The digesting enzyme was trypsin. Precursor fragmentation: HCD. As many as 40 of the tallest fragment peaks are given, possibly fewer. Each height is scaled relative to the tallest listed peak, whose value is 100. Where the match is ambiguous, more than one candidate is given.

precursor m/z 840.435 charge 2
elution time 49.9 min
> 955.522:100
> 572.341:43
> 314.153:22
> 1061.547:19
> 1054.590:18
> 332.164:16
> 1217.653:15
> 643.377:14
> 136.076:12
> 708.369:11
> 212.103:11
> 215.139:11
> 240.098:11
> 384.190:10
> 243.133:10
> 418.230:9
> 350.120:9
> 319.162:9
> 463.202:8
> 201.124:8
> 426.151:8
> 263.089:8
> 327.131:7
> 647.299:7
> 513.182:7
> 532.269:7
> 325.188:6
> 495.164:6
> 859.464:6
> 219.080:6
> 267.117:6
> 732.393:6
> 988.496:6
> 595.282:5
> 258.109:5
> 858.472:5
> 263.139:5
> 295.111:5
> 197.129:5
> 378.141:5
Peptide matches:
- LSMMYVPSQAPNITK 0.99
Monoisotopic mass: 1678.8422 Da; Share of listed intensity explained: 75%; Bond coverage: 8 of 14; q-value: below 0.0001
Fragment annotation:
y5: 572.341
y6: 643.377
y8: 858.472
y9: 955.522
y10: 1054.590
y11: 1217.653
b2: 201.124
b3: 332.164
b4: 463.202
b3-H2O: 314.153
VP internal: 197.129
PN internal: 212.103
IT internal: 215.139
SM internal: 219.080
MM internal: 263.089
YV internal: 263.139
MY-CO internal: 267.117
MY internal: 295.111
PNI internal: 325.188
SMM internal: 350.120
PSQA internal: 384.190
MMY internal: 426.151
SMMY internal: 513.182
PSQAPN internal: 595.282
Y immonium: 136.076